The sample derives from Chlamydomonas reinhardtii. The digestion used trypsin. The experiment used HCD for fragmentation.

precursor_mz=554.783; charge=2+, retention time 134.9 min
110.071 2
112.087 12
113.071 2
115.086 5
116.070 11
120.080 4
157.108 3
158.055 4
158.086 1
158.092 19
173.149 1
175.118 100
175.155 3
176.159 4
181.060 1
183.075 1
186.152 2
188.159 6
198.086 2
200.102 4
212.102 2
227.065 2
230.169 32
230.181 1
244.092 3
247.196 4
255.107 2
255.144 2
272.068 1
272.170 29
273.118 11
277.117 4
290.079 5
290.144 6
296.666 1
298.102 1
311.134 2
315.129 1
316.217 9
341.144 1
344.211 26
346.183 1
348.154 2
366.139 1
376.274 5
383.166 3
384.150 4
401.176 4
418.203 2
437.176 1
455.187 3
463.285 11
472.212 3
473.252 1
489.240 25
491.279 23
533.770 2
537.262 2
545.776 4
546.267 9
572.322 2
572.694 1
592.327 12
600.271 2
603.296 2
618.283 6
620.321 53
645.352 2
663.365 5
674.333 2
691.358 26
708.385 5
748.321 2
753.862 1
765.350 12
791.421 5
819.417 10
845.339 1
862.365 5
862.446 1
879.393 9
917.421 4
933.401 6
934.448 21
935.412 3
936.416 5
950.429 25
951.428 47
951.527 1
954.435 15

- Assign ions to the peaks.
  y1 175.118
y2 290.144
y3 418.203
y4 489.240
y5 618.283
y6 765.350
b1 344.211
b2 491.279
b3 620.321
b4 691.358
b5 819.417
b6 934.448
y1-H2O 157.108
y1-NH3 158.092
y2-NH3 273.118
y3-NH3 401.176
y4-NH3 472.212
y5-H2O 600.271
y6-NH3 748.321
b3-NH3 603.296
b4-NH3 674.333
b6-NH3 917.421
a1 316.217
a2 463.285
a3 592.327
a4 663.365
a5 791.421
precursor-H2O²⁺ 545.776
precursor-NH3²⁺ 546.267
int. AQ 200.102
int. QD 244.092
int. FE 277.117
int. AQD 315.129
int. FEA 348.154
immonium R-NH3 112.087
immonium F 120.080
whole tag 230.169

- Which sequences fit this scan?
  [TMT6plex]-NFEAQDR
Assignment confidence: 99%

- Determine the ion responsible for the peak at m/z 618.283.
  mz=618.283; ion=y5; description=the last 5 residues (EAQDR), charge 1+

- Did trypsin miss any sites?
  Zero missed sites.

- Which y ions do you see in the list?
  y1, y2, y3, y4, y5 and y6.